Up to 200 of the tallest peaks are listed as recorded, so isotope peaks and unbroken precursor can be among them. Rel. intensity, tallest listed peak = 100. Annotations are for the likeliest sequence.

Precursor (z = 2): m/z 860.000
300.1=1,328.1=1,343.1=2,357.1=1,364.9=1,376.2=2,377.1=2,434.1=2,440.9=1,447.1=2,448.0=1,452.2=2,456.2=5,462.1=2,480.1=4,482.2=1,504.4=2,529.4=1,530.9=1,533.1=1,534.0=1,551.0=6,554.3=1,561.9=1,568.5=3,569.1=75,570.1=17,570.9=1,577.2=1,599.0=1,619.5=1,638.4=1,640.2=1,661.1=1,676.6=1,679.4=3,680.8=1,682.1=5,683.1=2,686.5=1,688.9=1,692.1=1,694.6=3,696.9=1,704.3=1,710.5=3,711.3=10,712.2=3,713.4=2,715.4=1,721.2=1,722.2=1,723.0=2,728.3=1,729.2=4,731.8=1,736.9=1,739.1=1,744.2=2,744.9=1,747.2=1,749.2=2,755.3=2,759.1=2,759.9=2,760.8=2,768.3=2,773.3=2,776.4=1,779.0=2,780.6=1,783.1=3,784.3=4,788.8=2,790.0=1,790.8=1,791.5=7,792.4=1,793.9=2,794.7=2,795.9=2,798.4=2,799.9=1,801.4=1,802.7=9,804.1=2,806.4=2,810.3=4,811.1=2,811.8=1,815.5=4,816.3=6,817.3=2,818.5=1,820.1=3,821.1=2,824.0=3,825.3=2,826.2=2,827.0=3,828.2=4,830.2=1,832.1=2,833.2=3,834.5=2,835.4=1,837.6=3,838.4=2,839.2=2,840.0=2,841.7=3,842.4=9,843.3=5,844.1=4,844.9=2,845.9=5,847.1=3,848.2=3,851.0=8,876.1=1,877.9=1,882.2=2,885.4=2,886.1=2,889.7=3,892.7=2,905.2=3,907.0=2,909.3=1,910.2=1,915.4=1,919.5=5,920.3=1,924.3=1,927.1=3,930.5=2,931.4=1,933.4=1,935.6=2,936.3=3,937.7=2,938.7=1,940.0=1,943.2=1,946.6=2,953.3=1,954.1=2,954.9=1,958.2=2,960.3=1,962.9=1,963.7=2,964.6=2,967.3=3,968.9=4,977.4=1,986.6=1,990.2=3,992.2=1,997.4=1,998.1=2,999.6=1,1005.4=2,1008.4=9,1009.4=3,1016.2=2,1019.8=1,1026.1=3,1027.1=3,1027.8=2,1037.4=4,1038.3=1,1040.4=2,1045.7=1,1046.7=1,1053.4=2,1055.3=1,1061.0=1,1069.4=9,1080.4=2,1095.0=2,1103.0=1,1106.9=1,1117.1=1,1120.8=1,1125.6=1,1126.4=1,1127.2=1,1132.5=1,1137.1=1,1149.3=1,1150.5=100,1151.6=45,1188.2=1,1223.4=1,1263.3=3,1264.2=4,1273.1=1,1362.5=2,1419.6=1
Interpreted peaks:
  569.1 y6
  1008.4 y10
  456.2 b2 +(tmt)-LL
  711.3 b5 +PSA
  936.3 b7 +PQ
  1037.4 b8 +T
  1150.5 b9 +L
  551.0 y6-H2O
  570.1 y6 isotope
  712.2 b5 isotope
  1009.4 y10 isotope
  1038.3 b8 isotope
  1151.6 b9 isotope
Suggested sequence: (tmt)-LLPSAPQTLPDGPLA
Conf.: 90%
PTMs: a TMT 6/10/11-plex tag on the N-terminus; Monoisotopic mass: 1717.9817 Da; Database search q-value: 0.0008; Protein: Protein transport protein Sec16A (SEC16A, O15027); Observed mass: 1717.985 Da; Stretches of unproven order: L1-L2, P3-A5, P6-Q7, P10-A15

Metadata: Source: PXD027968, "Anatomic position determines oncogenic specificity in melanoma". This one is from Homo sapiens. The sample: strain: WM3918; material: melanoma cells; genotype: CRKL overexpression; extract: anti-V5 immunoprecipitation; multiplexed groups: V5-tagged CRKL bait (6 replicates) and untagged CRKL control (5 replicates). The peptides result from digestion with trypsin. MS2 spectra: CID, acquired on Orbitrap Fusion Lumos. Fragments were measured at unit resolution, so match them within 0.5 m/z.